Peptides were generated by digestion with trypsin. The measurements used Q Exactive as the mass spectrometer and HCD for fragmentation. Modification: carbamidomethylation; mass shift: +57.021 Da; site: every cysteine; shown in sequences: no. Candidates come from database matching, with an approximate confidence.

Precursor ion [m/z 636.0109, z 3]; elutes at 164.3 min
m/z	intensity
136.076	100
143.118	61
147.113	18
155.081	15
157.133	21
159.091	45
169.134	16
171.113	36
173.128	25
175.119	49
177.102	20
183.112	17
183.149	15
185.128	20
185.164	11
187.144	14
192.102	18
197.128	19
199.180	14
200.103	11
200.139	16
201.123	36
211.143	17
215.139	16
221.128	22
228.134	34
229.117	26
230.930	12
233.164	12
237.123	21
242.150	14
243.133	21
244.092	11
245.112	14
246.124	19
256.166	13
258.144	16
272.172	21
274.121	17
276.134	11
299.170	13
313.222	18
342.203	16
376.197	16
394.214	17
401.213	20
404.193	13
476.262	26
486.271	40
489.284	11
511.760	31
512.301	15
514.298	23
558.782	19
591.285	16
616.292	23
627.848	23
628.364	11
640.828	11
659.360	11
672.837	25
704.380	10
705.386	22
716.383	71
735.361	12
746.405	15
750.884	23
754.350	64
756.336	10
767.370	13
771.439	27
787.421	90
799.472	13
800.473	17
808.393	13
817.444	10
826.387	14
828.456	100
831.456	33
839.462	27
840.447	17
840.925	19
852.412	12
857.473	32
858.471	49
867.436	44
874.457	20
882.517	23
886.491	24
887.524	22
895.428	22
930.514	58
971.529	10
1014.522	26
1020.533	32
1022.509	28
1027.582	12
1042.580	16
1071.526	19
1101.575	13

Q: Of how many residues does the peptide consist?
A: 18 residues.

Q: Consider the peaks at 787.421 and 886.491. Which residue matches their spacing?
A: The distance between the peaks is 99.070, which fits the residue mass of valine (V), 99.068.

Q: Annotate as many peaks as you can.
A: 175.119 is y1; 512.301 is y4; 659.360 is y5; 716.383 is y6; 787.421 is y7; 394.214 is y7++; 886.491 is y8; 200.139 is b2; 313.222 is b3; 628.364 is b6; 857.473 is b9; 1020.533 is b10; 183.112 is b2-NH3; 839.462 is b9-H2O; 840.447 is b9-NH3; 228.134 is internal VAG; 244.092 is internal DAG; 276.134 is internal AGF; 136.076 is imm. Y

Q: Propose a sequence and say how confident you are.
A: {"KALSIDAGTYVAGFSHLR": "99%"}